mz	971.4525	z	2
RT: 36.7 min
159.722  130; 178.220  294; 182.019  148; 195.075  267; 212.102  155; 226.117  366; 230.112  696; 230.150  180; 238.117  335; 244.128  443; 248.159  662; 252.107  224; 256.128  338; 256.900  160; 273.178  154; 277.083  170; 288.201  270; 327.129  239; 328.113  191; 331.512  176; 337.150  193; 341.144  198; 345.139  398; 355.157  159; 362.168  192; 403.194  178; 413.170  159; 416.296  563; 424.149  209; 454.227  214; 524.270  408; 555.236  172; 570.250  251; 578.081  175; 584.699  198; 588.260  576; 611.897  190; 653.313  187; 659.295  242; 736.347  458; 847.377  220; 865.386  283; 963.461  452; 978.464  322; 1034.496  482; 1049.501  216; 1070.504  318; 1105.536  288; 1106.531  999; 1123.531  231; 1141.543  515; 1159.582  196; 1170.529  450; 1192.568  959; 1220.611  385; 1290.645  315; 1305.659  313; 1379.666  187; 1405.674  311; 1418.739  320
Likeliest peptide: TQDKDALGALEM[Oxidation]EFETK
P(correct): 99%
Elemental formula: C82H132N20O32S | Calculated monoisotopic mass: 1940.9037 Da | Precursor error: -6.8 ppm | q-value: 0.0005 | Organism: Flavobacterium johnsoniae | Neutral mass: 1940.890 Da
Labelled peaks: {"212.102": "b_2-H2O", "230.112": "b_2", "230.150": "y_2-H2O", "248.159": "y_2", "327.129": "b_3-H2O", "328.113": "b_3-NH3", "345.139": "b_3", "424.149": "int M[Oxidation]EF", "524.270": "y_4", "570.250": "b_5-H2O", "588.260": "b_5", "653.313": "y_5", "659.295": "b_6", "736.347": "y_6-CH4SO", "865.386": "y_7-CH4SO", "1106.531": "y_10-CH4SO", "1170.529": "y_10", "1290.645": "y_12-CH4SO", "1405.674": "y_13-CH4SO"}

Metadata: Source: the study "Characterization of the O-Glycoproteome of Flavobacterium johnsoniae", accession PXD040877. Source species: Flavobacterium johnsoniae UW101. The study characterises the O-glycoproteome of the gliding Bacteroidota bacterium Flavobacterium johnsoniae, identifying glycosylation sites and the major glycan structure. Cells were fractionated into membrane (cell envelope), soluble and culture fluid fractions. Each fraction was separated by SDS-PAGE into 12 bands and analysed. Experimental condition: strain: UW101; material: soluble fraction; extract: SDS-PAGE gel bands, trypsin digest. Proteins were proteolysed with trypsin. The mass spectrometer used for acquisition was Orbitrap Fusion Lumos.